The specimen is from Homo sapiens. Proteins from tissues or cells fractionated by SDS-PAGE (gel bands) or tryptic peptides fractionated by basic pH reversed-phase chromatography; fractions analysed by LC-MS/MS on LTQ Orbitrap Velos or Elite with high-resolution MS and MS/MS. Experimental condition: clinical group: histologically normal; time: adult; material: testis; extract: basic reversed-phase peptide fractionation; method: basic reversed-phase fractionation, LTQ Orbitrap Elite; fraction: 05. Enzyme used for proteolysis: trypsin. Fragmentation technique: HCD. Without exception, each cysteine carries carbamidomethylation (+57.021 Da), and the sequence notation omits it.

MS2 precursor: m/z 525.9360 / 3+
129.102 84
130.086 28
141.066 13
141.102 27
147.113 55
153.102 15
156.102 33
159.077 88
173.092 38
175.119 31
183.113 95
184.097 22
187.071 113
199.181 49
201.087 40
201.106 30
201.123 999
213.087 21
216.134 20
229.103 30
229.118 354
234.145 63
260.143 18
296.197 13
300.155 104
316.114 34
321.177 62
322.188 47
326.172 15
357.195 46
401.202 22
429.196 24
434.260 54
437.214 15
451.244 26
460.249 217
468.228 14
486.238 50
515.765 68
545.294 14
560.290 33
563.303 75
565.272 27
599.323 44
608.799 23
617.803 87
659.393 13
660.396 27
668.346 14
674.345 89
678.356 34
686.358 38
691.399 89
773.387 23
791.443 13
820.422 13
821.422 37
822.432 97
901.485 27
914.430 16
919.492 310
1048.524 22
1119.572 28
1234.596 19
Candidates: {"DLLDAEPMKELSSK": "99%"}
Modifications: none | Monoisotopic mass: 1574.7862 Da | Explained intensity: 84% | Protein match: Serine/threonine-protein kinase 31 (STK31, Q9BXU1) | Residues: 729-742 | Neutral mass: 1574.786 Da | Residues whose order the peaks leave open: D1-L2, A5-E6
Peak annotations:
129.102,y1-H2O
130.086,y1-NH3
147.113,y1
159.077,int(DA-CO)
173.092,int(AE-CO)
187.071,int(DA)
201.087,int(AE)
201.106,int(PM-CO)
201.123,a2
216.134,y2-H2O
229.103,int(PM)
229.118,b2
234.145,y2
260.143,int(MK)
300.155,int(LDA)
316.114,int(DAE)
321.177,y3
357.195,int(PMK)
429.196,int(LDAE)
434.260,y4
451.244,y8-H2O²⁺
460.249,y8²⁺
486.238,int(EPMK)
515.765,y9-H2O²⁺
545.294,y5-H2O
560.290,y10²⁺
563.303,y5
599.323,int(PMKEL)
608.799,y11-H2O²⁺
617.803,y11²⁺
674.345,y12²⁺
686.358,int(PMKELS)
691.399,y6
822.432,y7
901.485,y8-H2O
919.492,y8
1119.572,y10
1234.596,y11